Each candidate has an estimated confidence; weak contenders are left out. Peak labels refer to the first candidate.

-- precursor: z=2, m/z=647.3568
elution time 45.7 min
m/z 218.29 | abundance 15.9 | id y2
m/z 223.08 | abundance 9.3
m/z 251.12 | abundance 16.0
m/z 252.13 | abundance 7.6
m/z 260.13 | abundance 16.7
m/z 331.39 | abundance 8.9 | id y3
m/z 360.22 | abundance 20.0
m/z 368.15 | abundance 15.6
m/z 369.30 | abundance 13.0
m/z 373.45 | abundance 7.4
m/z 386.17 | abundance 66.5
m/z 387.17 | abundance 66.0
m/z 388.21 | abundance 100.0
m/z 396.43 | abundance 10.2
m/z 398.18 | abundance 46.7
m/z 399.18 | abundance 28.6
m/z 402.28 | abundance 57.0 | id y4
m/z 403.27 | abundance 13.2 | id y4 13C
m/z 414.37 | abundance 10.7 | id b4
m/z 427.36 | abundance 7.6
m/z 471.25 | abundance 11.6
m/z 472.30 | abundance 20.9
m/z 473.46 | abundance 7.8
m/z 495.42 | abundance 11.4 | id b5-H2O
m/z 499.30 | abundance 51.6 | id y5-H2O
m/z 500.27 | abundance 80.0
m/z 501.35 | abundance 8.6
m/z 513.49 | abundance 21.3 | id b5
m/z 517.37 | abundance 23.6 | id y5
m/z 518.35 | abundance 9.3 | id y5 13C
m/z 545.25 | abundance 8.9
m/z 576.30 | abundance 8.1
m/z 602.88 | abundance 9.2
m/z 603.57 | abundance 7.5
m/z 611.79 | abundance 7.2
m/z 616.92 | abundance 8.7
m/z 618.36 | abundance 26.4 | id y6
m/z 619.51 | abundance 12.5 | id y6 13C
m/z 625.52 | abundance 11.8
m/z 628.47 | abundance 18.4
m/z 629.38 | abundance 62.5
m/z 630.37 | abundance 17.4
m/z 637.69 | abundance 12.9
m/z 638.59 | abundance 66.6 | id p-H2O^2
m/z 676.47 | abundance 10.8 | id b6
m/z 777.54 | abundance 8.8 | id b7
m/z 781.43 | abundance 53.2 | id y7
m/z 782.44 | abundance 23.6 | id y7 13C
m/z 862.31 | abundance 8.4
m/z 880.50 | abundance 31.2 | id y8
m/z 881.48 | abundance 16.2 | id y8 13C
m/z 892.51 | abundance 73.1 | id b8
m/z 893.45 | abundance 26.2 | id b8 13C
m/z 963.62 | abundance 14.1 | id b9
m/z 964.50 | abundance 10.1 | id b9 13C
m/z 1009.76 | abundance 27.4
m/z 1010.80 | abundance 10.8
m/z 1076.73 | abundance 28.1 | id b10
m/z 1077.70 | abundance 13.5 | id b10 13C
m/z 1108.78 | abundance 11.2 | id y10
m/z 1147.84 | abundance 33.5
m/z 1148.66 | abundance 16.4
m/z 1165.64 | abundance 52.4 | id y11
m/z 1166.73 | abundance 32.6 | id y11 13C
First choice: KGVEVYTN(+0.98)ALAK
Confidence in the match: near certain
Formula: C58H96N14O19; Calculated monoisotopic mass: 1292.6976 Da; Mass error: +1.1 ppm; Cleavages seen: 9 of 11; Protein: Dihydrolipoyl dehydrogenase (HNR31_000918, A0A7W0BXL3); Neutral mass: 1292.699 Da; Stretches of unproven order: V3-E4, A11-K12

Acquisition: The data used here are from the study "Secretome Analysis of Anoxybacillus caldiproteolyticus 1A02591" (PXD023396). Sample organism: Thermaerobacillus caldiproteolyticus. Sample conditions: strain: 1A02591; material: culture supernatant (secretome); medium: casein medium (0.3% casein, 0.2% yeast extract, artificial seawater, pH 7.5); time: 12 h growth at 55°C; extract: TCA/acetone precipitated proteins, trypsin digest; genome: JAEILW000000000. Proteins were proteolysed with trypsin. The spectra come from LTQ Orbitrap Elite, and fragmentation was by CID. MS2 resolution: low (0.5 m/z tolerance).